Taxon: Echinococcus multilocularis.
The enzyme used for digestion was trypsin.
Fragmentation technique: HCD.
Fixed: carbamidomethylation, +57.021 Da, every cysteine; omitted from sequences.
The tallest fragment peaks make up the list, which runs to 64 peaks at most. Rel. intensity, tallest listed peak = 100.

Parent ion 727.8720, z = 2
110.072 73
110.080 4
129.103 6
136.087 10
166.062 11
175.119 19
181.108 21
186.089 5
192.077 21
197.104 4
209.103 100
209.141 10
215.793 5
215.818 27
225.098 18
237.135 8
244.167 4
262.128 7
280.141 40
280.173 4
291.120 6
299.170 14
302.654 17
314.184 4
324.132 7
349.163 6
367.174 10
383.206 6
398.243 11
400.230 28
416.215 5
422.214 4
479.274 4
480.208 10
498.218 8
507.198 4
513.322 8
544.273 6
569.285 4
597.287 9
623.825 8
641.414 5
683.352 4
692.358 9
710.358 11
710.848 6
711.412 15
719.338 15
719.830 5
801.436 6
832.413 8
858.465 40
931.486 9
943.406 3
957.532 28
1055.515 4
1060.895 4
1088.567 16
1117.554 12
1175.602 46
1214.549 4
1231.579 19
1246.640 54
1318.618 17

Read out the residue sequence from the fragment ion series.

The precursor at m/z 727.8720 with charge 2+ has a neutral mass of 1453.729 Da.

y ladder as read from the C-terminus, with water plus a proton (19.018) as the base:
y1 175.119: +156.101 = R
y3 400.230: +225.111 = a gap, perhaps P + Q
y4 513.322: +113.092 = L/I
y5 641.414: +128.092 = K
y6 801.436: +160.022 = C(+57.02)
y7 858.465: +57.029 = G
y8 957.532: +99.067 = V
y9 1088.567: +131.035 = M
y10 1175.602: +87.035 = S
y11 1246.640: +71.038 = A
Remaining mass between the last y ion and MH+: 208.10 = a gap, perhaps A + H

b series, N-terminal residue first, counted from a proton (1.007):
b2 209.103: +208.096 = a gap, perhaps A + H
b3 280.141: +71.038 = A
b4 367.174: +87.033 = S
b5 498.218: +131.044 = M
b6 597.287: +99.069 = V
b? 1055.515: +458.228 = an unassigned stretch
Remaining mass between the last b ion and MH+ - H2O: 381.21 = an unassigned stretch

These singly charged ions give only part of the sequence: <gap 208.096>ASMVGCKL<gap 225.111>R. Any L could be I.

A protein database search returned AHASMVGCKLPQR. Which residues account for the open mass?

208.096 Da is AH, whose residues add up to 208.096.
225.111 Da is PQ, whose residues add up to 225.111.
Total: 1453.728 Da calculated, 1453.729 Da from the precursor.

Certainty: very high, 99%
Peak identities:
* 175.119 = y1
* 400.230 = y3
* 513.322 = y4
* 641.414 = y5
* 801.436 = y6
* 858.465 = y7
* 957.532 = y8
* 479.274 = y8^2+
* 1088.567 = y9
* 1175.602 = y10
* 1246.640 = y11
* 623.825 = y11^2+
* 692.358 = y12^2+
* 209.103 = b2
* 280.141 = b3
* 367.174 = b4
* 498.218 = b5
* 597.287 = b6
* 1055.515 = b10
* 383.206 = y3-17
* 683.352 = y12-18^2+
* 262.128 = b3-18
* 349.163 = b4-18
* 480.208 = b5-18
* 181.108 = a2
* 569.285 = a6
* 110.072 = immonium H